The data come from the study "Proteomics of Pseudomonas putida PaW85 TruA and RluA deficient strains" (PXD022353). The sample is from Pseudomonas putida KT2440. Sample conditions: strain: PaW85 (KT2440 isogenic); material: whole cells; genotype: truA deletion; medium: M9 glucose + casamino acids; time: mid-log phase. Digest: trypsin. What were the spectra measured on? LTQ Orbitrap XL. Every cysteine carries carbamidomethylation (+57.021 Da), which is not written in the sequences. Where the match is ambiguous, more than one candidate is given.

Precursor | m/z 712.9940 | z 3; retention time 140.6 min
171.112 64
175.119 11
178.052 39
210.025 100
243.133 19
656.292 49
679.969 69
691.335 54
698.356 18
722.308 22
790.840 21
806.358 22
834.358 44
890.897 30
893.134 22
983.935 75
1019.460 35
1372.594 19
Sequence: VAGELSHAWQDHDWMAQR (prob. 0.99)
Elemental formula: C93H133N29O28S
Precursor error: +0.3 ppm
Matched intensity: 75%
Bond coverage: 10 of 17
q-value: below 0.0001
Protein: 1,4-alpha-glucan branching enzyme GlgB (glgB, Q88FN1)
Position in protein: 224-241
Peak identities:
* 171.11 = b2
* 175.12 = y1
* 243.13 = internal EL
* 656.29 = y16(3+)
* 679.97 = y17(3+)
* 691.34 = y5
* 722.31 = y11(2+)
* 790.84 = y12(2+)
* 806.36 = y6
* 834.36 = y13(2+)
* 890.90 = y14(2+)
* 983.94 = y16(2+)
* 1019.46 = y17(2+)
* 1372.59 = y10